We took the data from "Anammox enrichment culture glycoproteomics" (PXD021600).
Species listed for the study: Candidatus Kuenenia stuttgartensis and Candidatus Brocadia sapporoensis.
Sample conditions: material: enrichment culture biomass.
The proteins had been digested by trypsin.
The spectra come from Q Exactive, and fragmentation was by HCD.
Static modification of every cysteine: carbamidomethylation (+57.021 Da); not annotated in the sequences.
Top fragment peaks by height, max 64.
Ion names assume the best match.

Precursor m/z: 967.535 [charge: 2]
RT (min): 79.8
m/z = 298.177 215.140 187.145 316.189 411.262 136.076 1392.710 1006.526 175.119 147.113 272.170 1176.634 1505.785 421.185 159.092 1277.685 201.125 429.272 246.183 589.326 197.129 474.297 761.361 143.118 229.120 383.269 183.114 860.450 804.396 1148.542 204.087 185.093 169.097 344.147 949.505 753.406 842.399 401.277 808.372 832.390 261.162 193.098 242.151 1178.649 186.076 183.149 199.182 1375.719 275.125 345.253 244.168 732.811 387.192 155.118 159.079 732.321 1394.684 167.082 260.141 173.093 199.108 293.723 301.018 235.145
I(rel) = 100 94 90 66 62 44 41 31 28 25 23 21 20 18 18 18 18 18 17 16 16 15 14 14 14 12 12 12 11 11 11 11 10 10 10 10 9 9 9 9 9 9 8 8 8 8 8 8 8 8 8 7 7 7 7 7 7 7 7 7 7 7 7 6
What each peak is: [(147.113, "y1 +K"), (246.183, "y2 +V"), (345.253, "y3 +V"), (474.297, "y4 +E"), (589.326, "y5 +D"), (949.505, "y8 +MTK"), (1006.526, "y9 +G"), (1176.634, "y11 +GI"), (1277.685, "y12 +T"), (1392.710, "y13 +D"), (1505.785, "y14 +I"), (753.406, "y14++"), (215.140, "b2 +TL"), (316.189, "b3 +T"), (429.272, "b4 +I"), (197.129, "b2-H2O"), (298.177, "b3-H2O"), (411.262, "b4-H2O"), (187.145, "a2"), (401.277, "a4"), (159.079, "int(TG)"), (201.125, "int(ID-CO)"), (229.120, "int(ID)"), (344.147, "int(DEV)"), (387.192, "int(IDTG)")]
Peptide matches:
1) TLTIIDTGIGMTKDEVVK	firm
PTMs: none | Elemental formula: C84H148N20O29S | Calculated monoisotopic mass: 1933.0442 Da | Matched intensity: 63% | Cleavages seen: 13 of 17 | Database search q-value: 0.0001 | Protein's organism: Kuenenia stuttgartiensis | Precursor neutral mass: 1933.055 Da